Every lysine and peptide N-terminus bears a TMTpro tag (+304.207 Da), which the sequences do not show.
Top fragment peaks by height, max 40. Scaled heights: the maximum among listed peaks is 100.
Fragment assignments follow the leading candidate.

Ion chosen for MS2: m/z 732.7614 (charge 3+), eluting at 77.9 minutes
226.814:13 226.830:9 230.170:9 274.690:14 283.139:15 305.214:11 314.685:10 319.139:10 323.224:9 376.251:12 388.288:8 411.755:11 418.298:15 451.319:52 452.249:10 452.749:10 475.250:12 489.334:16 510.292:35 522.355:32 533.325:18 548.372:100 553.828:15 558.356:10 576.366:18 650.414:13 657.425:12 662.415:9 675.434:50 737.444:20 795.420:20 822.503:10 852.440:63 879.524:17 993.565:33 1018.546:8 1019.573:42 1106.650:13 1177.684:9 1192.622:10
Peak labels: y1 +K = 451.32 | y2 +A = 522.36 | y3 +Q = 650.41 | y4 +S = 737.44 | y7 +PGQ = 1019.57 | y7^2 = 510.29 | b1 +A = 376.25 | b2 +I = 489.33 | b3 +S = 576.37 | b4 +V = 675.43 | b5 +F = 822.50 | b6 +G = 879.52 | b7 +N = 993.57 | b8 +L = 1106.65 | b9 +A = 1177.68 | b3-H2O = 558.36 | b4-H2O = 657.43 | a3 = 548.37 | PGQ internal = 283.14 | FGN internal = 319.14 | whole tag = 305.21
Top hit: AISVFGNLAPGQSQAK
Confidence: 0.99
Formula: C86[13C]14H164N22[15N]4O28
Calculated monoisotopic mass: 2195.2559 Da
Backbone bonds with an ion: 13 of 15
Source protein: Acriflavin resistance protein (acrD, Q6MNU1)
Location: 815-830
Species: Bdellovibrio bacteriovorus
Observed mass: 2195.262 Da
Order taken from the database: P10-Q12

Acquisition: The sample comes from Bdellovibrio bacteriovorus HD100. Sample details: strain: HD100 and K-12 MG1655; material: cell pellet; genotype: wild type; medium: Ca/HEPES buffer. The proteins were cleaved with trypsin. The instrument used was Orbitrap Fusion Lumos.